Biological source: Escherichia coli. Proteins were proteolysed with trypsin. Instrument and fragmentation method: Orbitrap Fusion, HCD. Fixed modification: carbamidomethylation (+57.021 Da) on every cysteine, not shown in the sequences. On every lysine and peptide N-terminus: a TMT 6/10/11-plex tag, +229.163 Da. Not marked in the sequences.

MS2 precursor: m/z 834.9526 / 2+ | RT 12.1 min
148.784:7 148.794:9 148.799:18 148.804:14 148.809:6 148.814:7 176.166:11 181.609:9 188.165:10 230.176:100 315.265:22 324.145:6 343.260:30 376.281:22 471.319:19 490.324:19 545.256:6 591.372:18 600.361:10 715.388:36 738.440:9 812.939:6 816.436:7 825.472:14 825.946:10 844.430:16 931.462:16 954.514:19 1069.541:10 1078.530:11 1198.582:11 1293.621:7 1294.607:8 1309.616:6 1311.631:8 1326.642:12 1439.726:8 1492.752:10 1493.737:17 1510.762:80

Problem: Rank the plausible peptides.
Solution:
#1 LQEDESFTNK: 0.99

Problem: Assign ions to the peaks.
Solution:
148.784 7 unknown
148.794 9 unknown
148.799 18 unknown
148.804 14 unknown
148.809 6 unknown
148.814 7 unknown
176.166 11 unknown
181.609 9 unknown
188.165 10 unknown
230.176 100 unknown
315.265 22 a1
324.145 6 unknown
343.260 30 b1
376.281 22 y1
471.319 19 b2
490.324 19 y2
545.256 6 unknown
591.372 18 y3
600.361 10 b3
715.388 36 b4
738.440 9 y4
812.939 6 unknown
816.436 7 a5
825.472 14 y5
825.946 10 precursor-H2O 2+
844.430 16 b5
931.462 16 b6
954.514 19 y6
1069.541 10 y7
1078.530 11 b7
1198.582 11 y8
1293.621 7 b9
1294.607 8 unknown
1309.616 6 y9-NH3
1311.631 8 unknown
1326.642 12 y9
1439.726 8 unknown
1492.752 10 unknown
1493.737 17 unknown
1510.762 80 unknown

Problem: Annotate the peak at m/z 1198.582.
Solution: m/z 1198.582, ion y8, the last 8 residues (EDESFTNK), charge 1+.

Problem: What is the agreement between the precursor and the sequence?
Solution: By calculation the m/z is 834.9459, which means an error of +8.0 ppm.

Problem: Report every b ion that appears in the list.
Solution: b1, b2, b3, b4, b5, b6, b7 and b9.

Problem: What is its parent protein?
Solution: Cysteine synthase A (cysK, P0ABK6), residues 284 to 293.